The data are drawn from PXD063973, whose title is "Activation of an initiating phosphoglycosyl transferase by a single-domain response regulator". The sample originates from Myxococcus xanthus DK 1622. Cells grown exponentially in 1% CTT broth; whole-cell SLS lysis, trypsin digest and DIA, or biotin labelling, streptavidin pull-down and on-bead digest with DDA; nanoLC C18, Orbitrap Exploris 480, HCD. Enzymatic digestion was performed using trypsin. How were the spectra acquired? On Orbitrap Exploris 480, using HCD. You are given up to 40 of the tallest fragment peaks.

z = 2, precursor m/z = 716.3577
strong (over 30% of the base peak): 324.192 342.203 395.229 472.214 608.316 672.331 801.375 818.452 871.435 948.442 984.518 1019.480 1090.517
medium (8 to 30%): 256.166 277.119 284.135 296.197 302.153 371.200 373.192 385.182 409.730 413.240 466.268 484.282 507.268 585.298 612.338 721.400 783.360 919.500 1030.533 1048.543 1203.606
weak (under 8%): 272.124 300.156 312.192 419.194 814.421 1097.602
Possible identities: {"EVIAAFESLSTAGH": "confident, 99%"}
Elemental formula: C63H98N16O22 | Intensity explained: 61% | Cleavages seen: 10 of 13 | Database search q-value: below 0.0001 | Protein match: VOC domain-containing protein (MXAN_3575, Q1D6F8) | Position in protein: 173-186 | Organism: Myxococcus xanthus
Fragment annotation: 284.135 y3+, 385.182 y4+, 472.214 y5+, 585.298 y6+, 672.331 y7+, 801.375 y8+, 948.442 y9+, 1019.480 y10+, 1090.517 y11+, 1203.606 y12+, 342.203 b3+, 413.240 b4+, 484.282 b5+, 783.360 y8-H2O+, 324.192 b3-H2O+, 395.229 b4-H2O+, 466.268 b5-H2O+, 256.166 int. IAA, 277.119 int. FE, 419.194 int. AAFE
Probably co-isolated: GLMAKPSGEIIETPITANFR/3 at m/z 715.72, with 302.153 b3+, 373.192 b4+, 507.268 y4+, 608.316 y5+, 721.400 y6+, 818.452 y7+, 871.435 b9+, 919.500 y8+, 984.518 b10+, 1048.543 y9+, 1097.602 b11+